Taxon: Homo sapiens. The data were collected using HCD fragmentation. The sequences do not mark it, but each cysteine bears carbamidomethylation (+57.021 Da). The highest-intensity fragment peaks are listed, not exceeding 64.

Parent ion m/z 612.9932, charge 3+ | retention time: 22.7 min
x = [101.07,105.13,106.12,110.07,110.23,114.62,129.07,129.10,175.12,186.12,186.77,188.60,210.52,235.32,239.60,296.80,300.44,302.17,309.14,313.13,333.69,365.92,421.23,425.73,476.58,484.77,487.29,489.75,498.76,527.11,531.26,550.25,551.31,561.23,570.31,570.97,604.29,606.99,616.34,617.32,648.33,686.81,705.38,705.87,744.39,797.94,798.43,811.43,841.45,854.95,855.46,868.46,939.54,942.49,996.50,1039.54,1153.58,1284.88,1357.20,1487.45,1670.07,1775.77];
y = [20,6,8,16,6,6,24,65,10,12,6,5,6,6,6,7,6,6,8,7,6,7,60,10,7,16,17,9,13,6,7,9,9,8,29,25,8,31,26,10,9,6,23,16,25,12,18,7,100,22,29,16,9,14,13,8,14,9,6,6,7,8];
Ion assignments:
175.12	y1 +R
487.29	y4 +AIQ
616.34	y5 +E
744.39	y6 +Q
841.45	y7 +P
421.23	y7^2+
942.49	y8 +T
1039.54	y9 +P
1153.58	y11 +GG
705.38	y14^2+ +AGK
797.94	y16^2+ +GK
854.95	y18^2+ +GG
570.31	y18^3+
129.07	b2 +GA
798.43	b11
996.50	b13 +PT
498.76	b13^2+
333.69	b9-H2O^2+
489.75	b13-H2O^2+
101.07	a2
606.99	p-H2O^3+
186.12	internal GK
855.46	y18^2+ isotope
Match: GAGGGKAGKGGPTPQEAIQR 99%
PTMs: none; Molecular formula: C76H129N27O26; Mass error: -1.3 ppm; Backbone bonds with an ion: 11 of 19; From protein: Charged multivesicular body protein 4b (CHMP4B, Q9H444); Taxon: Homo sapiens; Measured neutral mass: 1835.958 Da